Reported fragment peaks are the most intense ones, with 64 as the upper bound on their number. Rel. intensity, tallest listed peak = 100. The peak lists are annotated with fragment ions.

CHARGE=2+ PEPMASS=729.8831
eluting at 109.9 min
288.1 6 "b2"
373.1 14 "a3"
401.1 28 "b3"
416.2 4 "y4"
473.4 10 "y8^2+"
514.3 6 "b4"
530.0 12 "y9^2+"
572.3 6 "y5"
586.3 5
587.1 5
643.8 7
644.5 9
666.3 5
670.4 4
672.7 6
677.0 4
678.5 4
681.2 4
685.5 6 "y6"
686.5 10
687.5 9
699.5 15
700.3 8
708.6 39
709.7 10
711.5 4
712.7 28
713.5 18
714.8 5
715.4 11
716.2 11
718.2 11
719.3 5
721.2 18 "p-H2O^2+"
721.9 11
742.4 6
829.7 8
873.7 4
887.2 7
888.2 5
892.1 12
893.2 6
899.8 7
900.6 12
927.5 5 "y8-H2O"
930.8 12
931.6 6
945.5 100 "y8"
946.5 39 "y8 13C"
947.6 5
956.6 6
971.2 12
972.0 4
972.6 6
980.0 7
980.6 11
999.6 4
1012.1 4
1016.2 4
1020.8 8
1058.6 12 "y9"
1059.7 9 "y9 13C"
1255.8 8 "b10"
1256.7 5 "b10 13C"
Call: [Carbamyl]-EDILPYLRPDGK
ID confidence: 85%
Alternatives: none
Formula: C65H103N17O21 | Calculated monoisotopic mass: 1457.7514 Da | Matched intensity: 42% | Cleavages seen: 7 of 11 | Protein: S-adenosylmethionine synthase (metK, P54419) | Protein positions: 168-179 | Precursor neutral mass: 1457.752 Da | Stretches of unproven order: E1-D2, P5-Y6, P9-D10, G11-K12

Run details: Origin (species): Bacillus subtilis subsp. subtilis str. 168. The sample: strain: 168 trp+; material: cells; extract: Lys-C digest; method: LTQ Orbitrap Elite, CID. MS2 fragmentation method: CID. Fragment tolerance: 0.5 m/z.